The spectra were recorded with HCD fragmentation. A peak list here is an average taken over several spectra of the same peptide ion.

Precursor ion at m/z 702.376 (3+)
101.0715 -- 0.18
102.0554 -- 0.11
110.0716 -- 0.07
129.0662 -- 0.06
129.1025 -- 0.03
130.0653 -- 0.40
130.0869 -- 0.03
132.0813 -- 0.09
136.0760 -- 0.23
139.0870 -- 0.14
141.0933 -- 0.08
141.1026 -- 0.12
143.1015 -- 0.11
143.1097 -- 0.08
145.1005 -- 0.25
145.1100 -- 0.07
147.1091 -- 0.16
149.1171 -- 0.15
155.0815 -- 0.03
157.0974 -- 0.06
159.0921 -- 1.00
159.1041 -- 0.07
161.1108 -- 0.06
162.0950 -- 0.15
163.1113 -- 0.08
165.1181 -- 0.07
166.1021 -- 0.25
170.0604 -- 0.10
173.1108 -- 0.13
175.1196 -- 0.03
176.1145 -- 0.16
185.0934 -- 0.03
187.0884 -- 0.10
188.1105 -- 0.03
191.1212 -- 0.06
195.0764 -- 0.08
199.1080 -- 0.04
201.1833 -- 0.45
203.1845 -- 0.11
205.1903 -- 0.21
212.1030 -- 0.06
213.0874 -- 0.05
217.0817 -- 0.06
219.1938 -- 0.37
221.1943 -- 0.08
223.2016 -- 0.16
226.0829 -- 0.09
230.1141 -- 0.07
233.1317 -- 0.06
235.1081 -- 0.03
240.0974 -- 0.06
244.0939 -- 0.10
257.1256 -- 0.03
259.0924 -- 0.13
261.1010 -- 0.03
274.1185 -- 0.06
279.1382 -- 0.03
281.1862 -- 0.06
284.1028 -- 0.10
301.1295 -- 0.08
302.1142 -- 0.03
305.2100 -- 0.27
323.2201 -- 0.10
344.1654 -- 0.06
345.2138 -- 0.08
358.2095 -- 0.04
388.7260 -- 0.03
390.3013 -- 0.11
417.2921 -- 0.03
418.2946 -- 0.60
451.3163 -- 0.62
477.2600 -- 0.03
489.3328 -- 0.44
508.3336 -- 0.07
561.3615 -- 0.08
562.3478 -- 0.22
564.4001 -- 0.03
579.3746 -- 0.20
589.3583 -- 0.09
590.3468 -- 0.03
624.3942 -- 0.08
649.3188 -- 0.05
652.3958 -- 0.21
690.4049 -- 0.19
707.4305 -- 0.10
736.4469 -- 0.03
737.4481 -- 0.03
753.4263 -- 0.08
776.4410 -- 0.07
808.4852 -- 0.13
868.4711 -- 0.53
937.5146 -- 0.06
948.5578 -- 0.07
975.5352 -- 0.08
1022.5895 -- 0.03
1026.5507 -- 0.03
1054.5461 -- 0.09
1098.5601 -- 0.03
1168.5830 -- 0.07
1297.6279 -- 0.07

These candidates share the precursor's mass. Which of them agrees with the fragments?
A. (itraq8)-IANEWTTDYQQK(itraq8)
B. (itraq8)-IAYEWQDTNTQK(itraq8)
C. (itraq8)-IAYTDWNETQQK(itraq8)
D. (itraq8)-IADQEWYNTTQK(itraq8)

C, that is, (itraq8)-IAYTDWNETQQK(itraq8).

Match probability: 99%
Peak labels: imm Q 101.0715, imm E 102.0554, imm Y 136.0760, imm W 159.0921, tag ion 305.2100, a1 390.3013, b1 418.2946, y1 451.3163, b2 489.3328, y2-H2O 561.3615, y2-NH3 562.3478, y2 579.3746, a3 624.3942, b3 652.3958, y3-NH3 690.4049, y3 707.4305, y4 808.4852, b5 868.4711, y5 937.5146, a6 1026.5507, b6 1054.5461, b7 1168.5830, b8 1297.6279